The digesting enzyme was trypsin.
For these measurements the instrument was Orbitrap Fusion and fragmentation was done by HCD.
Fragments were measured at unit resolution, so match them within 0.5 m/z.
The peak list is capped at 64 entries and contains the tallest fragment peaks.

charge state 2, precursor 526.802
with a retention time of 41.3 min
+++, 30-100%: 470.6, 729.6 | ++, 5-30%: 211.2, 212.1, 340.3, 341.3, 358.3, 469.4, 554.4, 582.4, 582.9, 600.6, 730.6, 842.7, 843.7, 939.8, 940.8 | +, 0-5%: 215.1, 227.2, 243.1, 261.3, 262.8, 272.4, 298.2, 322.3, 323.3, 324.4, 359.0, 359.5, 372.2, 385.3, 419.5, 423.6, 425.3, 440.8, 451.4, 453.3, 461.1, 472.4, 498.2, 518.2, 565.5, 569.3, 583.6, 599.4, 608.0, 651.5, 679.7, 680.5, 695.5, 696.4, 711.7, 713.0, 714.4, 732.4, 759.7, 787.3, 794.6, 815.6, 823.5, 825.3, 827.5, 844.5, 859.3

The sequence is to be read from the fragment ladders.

Neutral precursor mass: 1051.589 Da, from m/z 526.802 at charge 2+.

y ladder (C-terminus first), start = water + proton (19.018):
y2 261.3: +242.3 = a gap, perhaps E + L/I, or K/Q + N
y3 358.3: +97.0 = P
y5 600.6: +242.3 = a gap, perhaps E + L/I, or K/Q + N
y6 729.6: +129.0 = E
y7 842.7: +113.1 = L/I
y8 939.8: +97.1 = P
The last y ion falls 112.8 short of MH+, which corresponds to L/I

b series, read from the N-terminus, starting from a proton (1.007):
b2 211.2: +210.2 = a gap, perhaps L/I + P
b4 453.3: +242.1 = a gap, perhaps E + L/I, or K/Q + N
b5 582.4: +129.1 = E
b6 695.5: +113.1 = L/I
From: last b ion; to: whole peptide (MH+ - H2O); difference: 339.1 = residues left unassigned

What the steps support is LPLEELP[242.3 Da]; they leave the rest open. Mass does not tell L from I, so L stands for either.

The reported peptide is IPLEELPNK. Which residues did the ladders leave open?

242.3: NK, 242.138 by calculation
Whole peptide: calculated 1051.591 Da, measured 1051.589.

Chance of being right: 99%
Fragment ions:
ion	m/z
y2+	261.3
y3+	358.3
y5+	600.6
y6+	729.6
y7+	842.7
y8+	939.8
y8++	470.6
b2+	211.2
b4+	453.3
b5+	582.4
b6+	695.5
y3-H2O+	340.3
a5+	554.4
b6+ M+1	696.4
y6+ M+1	730.6
y7+ M+1	843.7
y8+ M+1	940.8